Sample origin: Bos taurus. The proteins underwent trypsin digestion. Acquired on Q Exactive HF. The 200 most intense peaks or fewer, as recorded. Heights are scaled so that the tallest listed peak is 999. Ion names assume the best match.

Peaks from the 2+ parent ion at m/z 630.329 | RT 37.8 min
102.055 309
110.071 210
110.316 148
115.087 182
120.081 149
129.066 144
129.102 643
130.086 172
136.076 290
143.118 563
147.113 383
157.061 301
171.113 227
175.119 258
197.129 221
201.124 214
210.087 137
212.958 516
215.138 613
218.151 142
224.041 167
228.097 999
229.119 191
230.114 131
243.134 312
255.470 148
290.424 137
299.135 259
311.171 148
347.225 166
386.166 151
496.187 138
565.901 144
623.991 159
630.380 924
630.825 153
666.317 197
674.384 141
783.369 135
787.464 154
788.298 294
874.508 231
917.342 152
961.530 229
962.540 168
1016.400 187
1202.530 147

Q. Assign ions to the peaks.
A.
y(1): 147.113
y(3): 347.225
y(6): 674.384
y(7): 787.464
y(8): 874.508
y(9): 961.530
b(1): 157.061
b(2): 228.097
b(3): 299.135
b(4): 386.166
y(1)-H2O: 129.102
y(1)-NH3: 130.086
b(2)-H2O: 210.087
a(1): 129.066
internal AAS: 230.114
y(9) 13C: 962.540

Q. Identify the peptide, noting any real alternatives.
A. [+27.9949]-QAASSLQQASLK (high, 90%)